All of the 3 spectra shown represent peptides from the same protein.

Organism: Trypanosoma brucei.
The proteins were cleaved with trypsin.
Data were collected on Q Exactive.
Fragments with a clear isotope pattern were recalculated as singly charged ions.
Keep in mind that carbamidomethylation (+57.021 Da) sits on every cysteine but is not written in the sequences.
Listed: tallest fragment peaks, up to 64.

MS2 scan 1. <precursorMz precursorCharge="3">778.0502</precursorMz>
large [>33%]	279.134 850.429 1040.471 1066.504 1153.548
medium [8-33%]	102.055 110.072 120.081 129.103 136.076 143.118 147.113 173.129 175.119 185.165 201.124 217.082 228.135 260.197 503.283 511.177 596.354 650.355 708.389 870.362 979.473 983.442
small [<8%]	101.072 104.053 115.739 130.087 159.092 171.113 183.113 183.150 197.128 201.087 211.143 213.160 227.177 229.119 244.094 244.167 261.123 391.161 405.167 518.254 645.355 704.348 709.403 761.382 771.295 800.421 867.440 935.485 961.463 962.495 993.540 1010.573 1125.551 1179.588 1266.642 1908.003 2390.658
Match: DEEHPYVIGLLSEAEFGADLK (99%)
Annotation: y1 147.113; y2 260.197; y5 503.283; y6 650.355; y8 850.429; y9 979.473; y10 1066.504; y11 1179.588; b4 511.177; b6 771.295; b7 870.362; b8 983.442; b9 1040.471; b10 1153.548; b11 1266.642; y1-H2O 129.103; y1-NH3 130.087; y7-H2O 761.382; y9-H2O 961.463; a2 217.082; a10 1125.551; internal-IG-CO 143.118; internal-IG 171.113; internal-LS-CO 173.129; internal-LS-H2O 183.113; internal-VI-CO 185.165; internal-EA 201.087; internal-LS 201.124; internal-VI 213.160; internal-LL 227.177; internal-DL 229.119; internal-GAD 244.094; internal-PY 261.123; internal-FGAD 391.161; imm. E 102.055; imm. H 110.072; imm. F 120.081; imm. Y 136.076

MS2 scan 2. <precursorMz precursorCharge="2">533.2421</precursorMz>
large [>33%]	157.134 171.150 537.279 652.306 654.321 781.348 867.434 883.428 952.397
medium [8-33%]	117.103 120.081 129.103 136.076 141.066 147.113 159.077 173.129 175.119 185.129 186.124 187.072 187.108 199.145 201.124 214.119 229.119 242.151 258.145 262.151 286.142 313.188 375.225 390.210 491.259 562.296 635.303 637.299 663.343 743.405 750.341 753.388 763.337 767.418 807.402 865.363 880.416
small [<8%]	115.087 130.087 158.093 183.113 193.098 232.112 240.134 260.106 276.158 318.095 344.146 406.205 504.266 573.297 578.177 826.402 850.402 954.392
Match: LSDDMEVEK (99%)
Annotation: y1 147.113; y2 276.158; y3 375.225; y4 504.266; y5 635.303; y6 750.341; y7 865.363; y8 952.397; b2 201.124; y1-H2O 129.103; y1-NH3 130.087; y2-H2O 258.145; b2-H2O 183.113; a2 173.129

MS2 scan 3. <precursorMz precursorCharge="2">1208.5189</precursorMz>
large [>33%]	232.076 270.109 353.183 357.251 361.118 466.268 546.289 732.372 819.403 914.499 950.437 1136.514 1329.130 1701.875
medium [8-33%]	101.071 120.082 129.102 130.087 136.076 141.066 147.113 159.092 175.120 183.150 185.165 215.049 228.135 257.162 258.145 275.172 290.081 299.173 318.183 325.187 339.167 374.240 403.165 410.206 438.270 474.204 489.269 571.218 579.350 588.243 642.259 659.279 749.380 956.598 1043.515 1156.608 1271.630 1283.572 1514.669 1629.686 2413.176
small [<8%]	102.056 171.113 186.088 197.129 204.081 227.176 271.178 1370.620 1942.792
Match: ACEINAQDGSSFWMSWGDVQK (99%)
Annotation: y1 147.113; y2 275.172; y3 374.240; y4 489.269; y5 546.289; y6 732.372; y7 819.403; y8 950.437; y9 1136.514; y10 1283.572; y11 1370.620; y13 1514.669; y14 1629.686; b2 232.076; b3 361.118; b4 474.204; b5 588.243; b6 659.279; y1-H2O 129.102; y1-NH3 130.087; y2-H2O 257.162; y2-NH3 258.145; b5-NH3 571.218; b6-NH3 642.259; a2 204.081; internal-NA 186.088; internal-IN 228.135; internal-CE 290.081; internal-INA 299.173; internal-CEI 403.165; imm. Q 101.071; imm. E 102.056; imm. F 120.082; imm. W 159.092

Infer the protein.
Calpain, putative cysteine peptidase, Clan CA, family C2, putative (TB927.1.2120, Q4GZ09).

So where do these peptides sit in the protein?
ACEINAQDGSSFWMSWGDVQK (503-523), LSDDMEVEK (596-604), DEEHPYVIGLLSEAEFGADLK (649-669).

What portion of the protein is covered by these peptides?
That is 51 of 732 residues, so 7%.